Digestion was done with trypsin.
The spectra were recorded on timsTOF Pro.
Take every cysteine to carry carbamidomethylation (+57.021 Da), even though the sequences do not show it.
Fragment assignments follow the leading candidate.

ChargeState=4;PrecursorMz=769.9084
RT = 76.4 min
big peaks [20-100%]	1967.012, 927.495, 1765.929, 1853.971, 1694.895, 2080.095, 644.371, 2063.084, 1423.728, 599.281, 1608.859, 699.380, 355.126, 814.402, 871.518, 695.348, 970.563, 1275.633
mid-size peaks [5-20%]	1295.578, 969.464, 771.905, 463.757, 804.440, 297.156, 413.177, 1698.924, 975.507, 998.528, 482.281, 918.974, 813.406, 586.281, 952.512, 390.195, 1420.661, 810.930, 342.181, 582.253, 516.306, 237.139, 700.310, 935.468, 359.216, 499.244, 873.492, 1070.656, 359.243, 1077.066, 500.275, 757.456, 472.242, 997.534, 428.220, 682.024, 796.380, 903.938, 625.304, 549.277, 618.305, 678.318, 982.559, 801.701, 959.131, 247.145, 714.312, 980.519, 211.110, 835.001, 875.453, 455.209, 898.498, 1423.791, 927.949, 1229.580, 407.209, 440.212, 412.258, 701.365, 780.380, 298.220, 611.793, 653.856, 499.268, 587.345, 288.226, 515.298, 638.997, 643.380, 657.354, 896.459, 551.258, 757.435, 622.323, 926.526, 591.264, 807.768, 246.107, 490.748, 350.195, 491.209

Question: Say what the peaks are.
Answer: y4 516.306 | y5 +A 587.345 | y6 +G 644.371 | y7 +I 757.456 | y9 +VN 970.563 | y13 1423.728 | y15++ +AI 804.440 | y16 +S 1694.895 | y17 +A 1765.929 | y19 +NS 1967.012 | y20 +L 2080.095 | b4 472.242 | b5 +N 586.281 | b7 +LN 813.406 | b9 +LA 997.534 | y19-NH3++ 975.507 | y20-NH3 2063.084 | b4-NH3 455.209 | b7-NH3 796.380 | int SAS 246.107 | int LNLA 412.258

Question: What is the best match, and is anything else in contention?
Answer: TIQENLNLALNSASAIGCHVVNIGALDLR, probability 99%

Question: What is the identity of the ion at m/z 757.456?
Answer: Ion: y7. m/z: 757.456. Corresponds to the last 7 residues (IGALDLR), charge 1+.

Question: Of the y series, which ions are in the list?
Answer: y4, y5, y6, y7, y9, y13, y15, y16, y17, y19 and y20.